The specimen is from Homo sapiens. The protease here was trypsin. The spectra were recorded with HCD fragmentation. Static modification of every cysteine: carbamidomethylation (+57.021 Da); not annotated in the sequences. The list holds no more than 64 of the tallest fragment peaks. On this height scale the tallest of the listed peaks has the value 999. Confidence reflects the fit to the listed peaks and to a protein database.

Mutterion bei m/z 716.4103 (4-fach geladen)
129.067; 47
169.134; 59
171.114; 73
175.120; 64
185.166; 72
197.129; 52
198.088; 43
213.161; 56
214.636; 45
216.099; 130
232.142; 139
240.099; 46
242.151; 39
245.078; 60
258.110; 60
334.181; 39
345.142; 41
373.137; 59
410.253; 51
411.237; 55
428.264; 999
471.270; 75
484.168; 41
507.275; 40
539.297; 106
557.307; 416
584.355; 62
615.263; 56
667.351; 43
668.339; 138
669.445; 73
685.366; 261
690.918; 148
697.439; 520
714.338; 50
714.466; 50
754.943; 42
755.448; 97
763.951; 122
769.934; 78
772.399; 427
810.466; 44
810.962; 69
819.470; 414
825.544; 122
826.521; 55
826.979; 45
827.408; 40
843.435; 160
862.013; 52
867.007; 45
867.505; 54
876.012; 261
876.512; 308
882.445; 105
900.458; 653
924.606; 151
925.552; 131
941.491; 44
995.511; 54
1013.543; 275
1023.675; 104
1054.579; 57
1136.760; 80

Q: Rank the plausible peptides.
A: AGSVRLIKVVIEDEQLVLGASQEPVGR (99%)

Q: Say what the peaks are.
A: {"y4": 428.26, "y9": 900.46, "b7": 697.44, "y7": 772.40, "y5": 557.31, "b15++": 819.47, "b16++ isotope": 876.51, "y10": 1013.54, "y6": 685.37, "b16++": 876.01, "y8": 843.44, "b9": 924.61, "b13++": 690.92, "y2": 232.14, "y6-NH3": 668.34, "b17++": 925.55, "b3": 216.10, "y5-H2O": 539.30, "y9-H2O": 882.45, "b10": 1023.68, "b11": 1136.76, "b5": 471.27, "int. LG": 171.11, "a7": 669.45, "int. VI-CO": 185.17, "b15-NH3++": 810.96, "y1": 175.12, "b6": 584.36, "int. ED": 245.08, "int. EQ": 258.11, "int. PV-CO": 169.13, "int. DEQ": 373.14, "int. VI": 213.16, "y4-NH3": 411.24, "b16-NH3++": 867.51, "int. PV": 197.13, "y4-H2O": 410.25, "b2": 129.07, "int. EQ-H2O": 240.10, "b16-H2O++": 867.01, "y4++": 214.64, "b15-H2O++": 810.47, "b3-H2O": 198.09, "y6-H2O": 667.35, "int. SQE": 345.14, "y10++": 507.28, "y6-H2O++": 334.18, "int. QL": 242.15}

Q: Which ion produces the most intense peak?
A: Peak m/z 428.264 -> y4: the last 4 residues (PVGR), charge 1+.

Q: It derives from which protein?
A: Twinfilin-2 (TWF2, Q6IBS0), residues 22 to 48.